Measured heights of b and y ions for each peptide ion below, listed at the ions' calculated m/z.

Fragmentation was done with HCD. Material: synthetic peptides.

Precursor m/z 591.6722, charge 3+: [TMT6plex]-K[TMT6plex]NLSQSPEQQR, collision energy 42
175.119:100 [y1]
294.218:16 [b1++]
303.178:15 [y2]
351.239:54 [b2++]
407.781:37 [b3++]
431.236:38 [y3]
451.297:48 [b4++]
515.326:70 [b5++]
558.843:54 [b6++]
560.279:14 [y4]
657.331:48 [y5]
671.890:37 [b8++]
701.471:12 [b2]
744.363:37 [y6]
872.422:13 [y7]
959.454:31 [y8]
1029.646:13 [b5]
1186.581:19 [y10]

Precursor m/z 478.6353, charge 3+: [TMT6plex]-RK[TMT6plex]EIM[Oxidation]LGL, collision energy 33
132.102:72 [y1]
189.123:100 [y2]
302.207:13 [y3]
372.268:4 [b2++]
386.271:6 [b1]
436.790:57 [b3++]
493.332:37 [b4++]
566.849:91 [b5++]
623.391:37 [b6++]
651.902:67 [b7++]

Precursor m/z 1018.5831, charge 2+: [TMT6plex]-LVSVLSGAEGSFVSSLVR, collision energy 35
175.119:36 [y1]
274.187:5 [y2]
343.254:100 [b1]
387.271:4 [y3]
442.323:72 [b2]
474.303:6 [y4]
529.355:77 [b3]
561.336:9 [y5]
628.423:62 [b4]
660.404:4 [y6]
741.507:54 [b5]
807.472:6 [y7]
828.539:27 [b6]
885.561:12 [b7]
894.504:4 [y8]
951.526:43 [y9]
956.598:18 [b8]
1080.568:13 [y10]
1085.640:18 [b9]
1142.662:6 [b10]
1151.605:12 [y11]
1208.627:40 [y12]
1229.694:11 [b11]
1295.659:76 [y13]
1376.762:6 [b12]
1408.743:71 [y14]
1475.831:5 [b13]
1507.812:25 [y15]
1562.863:3 [b14]
1594.844:72 [y16]
1649.895:2 [b15]
1693.912:51 [y17]
1762.979:1 [b16]
1862.047:8 [b17]

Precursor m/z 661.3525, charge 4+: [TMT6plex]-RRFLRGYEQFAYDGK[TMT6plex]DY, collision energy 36
182.081:36 [y1]
297.108:14 [y2]
386.271:7 [b1]
436.589:50 [b8+++]
479.276:100 [b9+++]
479.817:7 [b5++]
528.298:75 [b10+++]
551.977:61 [b11+++]
606.332:14 [b12+++]
644.674:36 [b13+++]
654.366:54 [y3]
711.387:96 [y4]
718.410:64 [b9++]
782.767:7 [b15+++]
791.944:36 [b10++]
821.110:7 [b16+++]
826.414:89 [y5]
908.994:4 [b12++]
989.478:43 [y6]
1060.515:14 [y7]

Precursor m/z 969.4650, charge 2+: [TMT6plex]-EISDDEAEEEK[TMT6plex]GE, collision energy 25
359.213:44 [b1]
472.297:30 [b2]
559.329:18 [b3]
562.340:36 [y3]
674.356:100 [b4]
691.382:25 [y4]
789.383:92 [b5]
820.425:19 [y5]
867.428:66 [b11++]
895.938:27 [b12++]
918.425:21 [b6]
949.468:12 [y6]
989.462:13 [b7]
1020.505:28 [y7]
1118.505:23 [b8]
1149.547:42 [y8]
1247.548:11 [b9]
1264.574:39 [y9]
1376.590:14 [b10]

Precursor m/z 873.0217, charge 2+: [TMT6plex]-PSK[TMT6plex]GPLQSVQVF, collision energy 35
166.086:8 [y1]
265.155:2 [y2]
393.213:1 [y3]
414.255:3 [b2]
519.839:16 [b6++]
583.869:49 [b7++]
627.385:84 [b8++]
676.919:51 [b9++]
740.948:100 [b10++]
771.513:6 [b3]
790.482:14 [b11++]
828.534:5 [b4]
1038.671:5 [b6]
1166.730:6 [b7]
1253.762:5 [b8]
1352.830:4 [b9]

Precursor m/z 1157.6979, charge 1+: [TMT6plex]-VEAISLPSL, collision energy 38
219.134:2 [y2]
316.187:9 [y3]
329.239:30 [b1]
458.281:77 [b2]
529.318:100 [b3]
642.402:59 [b4]
729.434:69 [b5]
842.518:6 [b6]

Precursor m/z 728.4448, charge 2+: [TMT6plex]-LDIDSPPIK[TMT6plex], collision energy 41
343.254:26 [b1]
376.276:55 [y1]
458.281:100 [b2]
489.360:6 [y2]
571.365:13 [b3]
586.413:37 [y3]
683.465:66 [y4]
686.392:78 [b4]
770.497:26 [y5]
773.424:25 [b5]
870.477:7 [b6]
885.524:5 [y6]
967.530:2 [b7]
998.608:4 [y7]
1080.614:2 [b8]
1113.635:3 [y8]

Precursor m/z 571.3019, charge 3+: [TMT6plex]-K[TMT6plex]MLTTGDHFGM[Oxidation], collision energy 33
166.053:12 [y1]
223.075:8 [y2]
294.218:2 [b1++]
359.738:2 [b2++]
370.143:5 [y3]
416.280:4 [b3++]
466.804:2 [b4++]
507.202:2 [y4]
545.838:3 [b6++]
603.352:100 [b7++]
671.881:26 [b8++]
745.416:3 [b9++]
773.926:2 [b10++]
1205.696:4 [b7]

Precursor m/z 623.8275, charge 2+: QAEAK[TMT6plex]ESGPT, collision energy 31
200.103:16 [b2]
217.118:100 [y2]
274.140:30 [y3]
329.146:13 [b3]
361.172:9 [y4]
490.214:5 [y5]
515.772:13 [b8++]
524.280:5 [y8++]
564.298:7 [b9++]
757.441:8 [b5]
847.472:13 [y6]
886.483:13 [b6]
918.509:19 [y7]
973.515:12 [b7]
1030.537:21 [b8]
1047.552:26 [y8]
1118.589:4 [y9]

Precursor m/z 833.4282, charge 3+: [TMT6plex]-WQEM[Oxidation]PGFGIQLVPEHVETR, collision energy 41
175.119:17 [y1]
276.167:37 [y2]
321.172:14 [y5++]
405.209:11 [y3]
416.250:21 [b1]
434.220:9 [y7++]
504.278:13 [y4]
544.308:37 [b2]
641.337:33 [y5]
673.351:78 [b3]
770.379:7 [y6]
820.386:70 [b4]
867.432:100 [y7]
966.500:15 [y8]
974.460:14 [b6]
1079.584:14 [y9]
1121.529:6 [b7]
1178.550:13 [b8]
1207.643:9 [y10]
1291.634:2 [b9]
1377.749:3 [y12]